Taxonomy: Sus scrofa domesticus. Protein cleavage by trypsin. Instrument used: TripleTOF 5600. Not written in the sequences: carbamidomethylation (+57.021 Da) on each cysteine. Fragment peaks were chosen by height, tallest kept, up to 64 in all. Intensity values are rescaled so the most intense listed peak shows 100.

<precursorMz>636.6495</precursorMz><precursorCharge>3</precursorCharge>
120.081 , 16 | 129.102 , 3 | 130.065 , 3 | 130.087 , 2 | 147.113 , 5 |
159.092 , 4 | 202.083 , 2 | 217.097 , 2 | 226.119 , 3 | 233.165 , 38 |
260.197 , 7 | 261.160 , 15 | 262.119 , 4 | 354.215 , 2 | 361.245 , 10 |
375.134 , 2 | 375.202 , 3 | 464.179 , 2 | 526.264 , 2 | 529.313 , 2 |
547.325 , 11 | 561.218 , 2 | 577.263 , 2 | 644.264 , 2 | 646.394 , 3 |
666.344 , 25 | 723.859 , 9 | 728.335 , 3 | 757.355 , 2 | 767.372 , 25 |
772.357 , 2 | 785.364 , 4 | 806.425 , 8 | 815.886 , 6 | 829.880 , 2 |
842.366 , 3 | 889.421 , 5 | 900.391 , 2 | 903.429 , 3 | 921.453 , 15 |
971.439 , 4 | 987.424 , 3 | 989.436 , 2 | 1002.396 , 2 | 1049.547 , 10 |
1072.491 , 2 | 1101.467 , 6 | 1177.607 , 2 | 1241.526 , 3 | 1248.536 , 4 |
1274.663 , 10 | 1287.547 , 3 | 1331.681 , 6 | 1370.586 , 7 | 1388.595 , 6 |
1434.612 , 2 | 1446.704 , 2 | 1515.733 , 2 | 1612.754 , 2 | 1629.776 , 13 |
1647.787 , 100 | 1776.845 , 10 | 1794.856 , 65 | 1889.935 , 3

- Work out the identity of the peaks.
  y1 +K (147.113) | y2 +I (260.197) | y3 +T (361.245) | y4 +W (547.325) | y5 +V (646.394) | y6 +C (806.425) | y7 +D (921.453) | y8 +K (1049.547) | y9 +Q (1177.607) | y10 +P (1274.663) | y11 +G (1331.681) | y11++ (666.344) | y12 +D (1446.704) | y12++ (723.859) | y13++ +S (767.372) | y14 +N (1647.787) | y15 +F (1794.856) | b2 +IF (261.160) | b3 +N (375.202) | b5 +SD (577.263) | y1-H2O (129.102) | y1-NH3 (130.087) | y4-H2O (529.313) | y13-H2O (1515.733) | y14-H2O (1629.776) | y14-NH3++ (815.886) | y15-H2O (1776.845) | y15-NH3++ (889.421) | b8-NH3 (842.366) | a2 (233.165) | internal NS (202.083) | internal PQ (226.119) | internal FN (262.119) | internal PQK (354.215) | internal DCV (375.134) | internal FNSD (464.179) | internal DCVW (561.218) | imm F (120.081) | imm W (159.092)

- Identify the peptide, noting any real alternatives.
  IFNSDGPQKDCVWTIK
Confidence: 99%

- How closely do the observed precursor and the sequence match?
  Computed m/z 636.6489, giving +1.0 ppm error.

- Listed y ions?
  y1, y2, y3, y4, y5, y6, y7, y8, y9, y10, y11, y12, y13, y14 and y15.

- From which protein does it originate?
  Carbohydrate-binding protein AWN (P26776), residues 40 to 55 (other genes whose proteins hold it: 12).

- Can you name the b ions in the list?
  b2, b3 and b5.